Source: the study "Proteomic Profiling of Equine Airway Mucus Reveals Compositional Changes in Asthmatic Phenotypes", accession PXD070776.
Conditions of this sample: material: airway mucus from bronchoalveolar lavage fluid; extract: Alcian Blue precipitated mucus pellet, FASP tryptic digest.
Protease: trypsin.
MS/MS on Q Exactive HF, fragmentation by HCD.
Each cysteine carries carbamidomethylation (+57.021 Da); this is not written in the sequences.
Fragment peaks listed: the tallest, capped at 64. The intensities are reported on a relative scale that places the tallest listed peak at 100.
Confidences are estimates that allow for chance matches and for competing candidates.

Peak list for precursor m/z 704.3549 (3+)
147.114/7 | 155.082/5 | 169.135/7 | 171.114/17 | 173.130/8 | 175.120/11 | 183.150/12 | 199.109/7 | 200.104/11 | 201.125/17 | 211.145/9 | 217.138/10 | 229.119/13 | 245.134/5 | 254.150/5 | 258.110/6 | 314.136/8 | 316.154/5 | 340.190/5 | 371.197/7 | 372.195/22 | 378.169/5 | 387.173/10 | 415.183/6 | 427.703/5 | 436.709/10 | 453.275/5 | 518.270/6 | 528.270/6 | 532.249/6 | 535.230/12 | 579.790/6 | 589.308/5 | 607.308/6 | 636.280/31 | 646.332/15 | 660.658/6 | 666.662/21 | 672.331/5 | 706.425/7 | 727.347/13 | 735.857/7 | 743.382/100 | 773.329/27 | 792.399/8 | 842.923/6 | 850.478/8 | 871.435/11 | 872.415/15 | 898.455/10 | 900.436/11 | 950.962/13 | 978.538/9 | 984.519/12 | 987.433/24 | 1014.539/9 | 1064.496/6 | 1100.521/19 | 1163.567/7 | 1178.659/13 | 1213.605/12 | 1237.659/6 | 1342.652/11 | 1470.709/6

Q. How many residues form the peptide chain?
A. 18 residues.

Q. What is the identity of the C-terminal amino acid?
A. Residue: arginine (R).

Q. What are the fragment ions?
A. 171.114 = internal-PT-28, 175.120 = y(1), 183.150 = a(2), 199.109 = internal-PT, 201.125 = internal-LD-28, 211.145 = b(2), 229.119 = internal-LD, 258.110 = internal-QE, 314.136 = internal-PTD, 371.197 = internal-LQE, 378.169 = y(6)-18^2, 387.173 = y(6)^2, 415.183 = internal-PTDT, 427.703 = y(7)-18^2, 436.709 = y(7)^2, 528.270 = b(5), 535.230 = y(4), 607.308 = y(10)^2, 636.280 = y(5), 666.662 = y(17)^3, 727.347 = y(12)-17^2, 735.857 = y(12)^2, 792.399 = y(13)^2, 842.923 = y(14)^2, 872.415 = y(7), 898.455 = b(8), 900.436 = y(15)^2, 950.962 = y(16)^2, 987.433 = y(8), 1100.521 = y(9), 1213.605 = y(10), 1342.652 = y(11), 1470.709 = y(12)

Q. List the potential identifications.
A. LPTDTLQELLDVHTACER, very high, 99%